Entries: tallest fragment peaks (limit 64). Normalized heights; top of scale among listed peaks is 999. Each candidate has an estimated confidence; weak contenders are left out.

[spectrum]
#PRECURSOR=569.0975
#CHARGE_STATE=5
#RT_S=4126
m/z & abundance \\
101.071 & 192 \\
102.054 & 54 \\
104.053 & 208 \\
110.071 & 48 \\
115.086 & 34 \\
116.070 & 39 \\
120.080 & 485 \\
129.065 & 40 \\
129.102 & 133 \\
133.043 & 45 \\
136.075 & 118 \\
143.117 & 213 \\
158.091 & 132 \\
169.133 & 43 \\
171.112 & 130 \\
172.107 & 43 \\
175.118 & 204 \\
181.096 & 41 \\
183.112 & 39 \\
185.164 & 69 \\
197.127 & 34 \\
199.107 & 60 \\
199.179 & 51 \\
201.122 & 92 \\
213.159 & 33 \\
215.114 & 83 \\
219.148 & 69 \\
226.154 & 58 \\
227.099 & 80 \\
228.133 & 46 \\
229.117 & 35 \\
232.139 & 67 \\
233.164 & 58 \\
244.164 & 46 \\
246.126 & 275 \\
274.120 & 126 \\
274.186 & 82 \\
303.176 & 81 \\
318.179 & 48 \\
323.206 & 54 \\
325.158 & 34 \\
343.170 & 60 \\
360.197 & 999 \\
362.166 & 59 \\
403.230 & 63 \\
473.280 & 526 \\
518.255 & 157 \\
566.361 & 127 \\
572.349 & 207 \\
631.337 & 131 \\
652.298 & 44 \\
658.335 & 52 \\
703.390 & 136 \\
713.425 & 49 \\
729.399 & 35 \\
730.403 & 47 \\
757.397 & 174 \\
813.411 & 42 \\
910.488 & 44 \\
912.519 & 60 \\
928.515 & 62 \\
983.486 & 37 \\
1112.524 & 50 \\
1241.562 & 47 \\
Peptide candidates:
* C[Carbamidomethyl]LLDRVPEEEKDTNVQVLMVLGAGR | 0.99
Elemental formula: C120H205N35O40S2
Precursor error: -0.5 ppm
Bond coverage: 13 of 24
Species: Homo sapiens
Observed mass: 2840.451 Da
Residues whose order the peaks leave open: C1-L2, L3-R5, P7-E8, K11-L18
Annotated peaks: y4 360.197, y5 473.280, a2 246.126, immonium M 104.053, y6 572.349, y1 175.118, immonium Q 101.071, b6 757.397, y7 703.390, y1-NH3 158.091, b2 274.120, internal LD-CO 201.122, y2-NH3 215.114, y3 303.176, internal PE 227.099, internal VL-CO 185.164, y2 232.139, internal PE-CO 199.107, y4-NH3 343.170, immonium E 102.054, b5 658.335, b9 1112.524, b10 1241.562, internal VQ 228.133, a1 133.043, internal VP-CO 169.133, internal GA 129.065, b8 983.486, a6 729.399, internal LD 229.117, internal VP 197.127, internal VL 213.159
Likely interfering peptide: AVFVDLEPTVIDEVR [z=3] - b2 171.112, y2 274.186, b3 318.179, y3 403.230, y4 518.255, y5 631.337, y6 730.403

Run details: Species of origin: Homo sapiens. The proteins underwent trypsin digestion. Mass spectrometer Q Exactive, fragmentation HCD.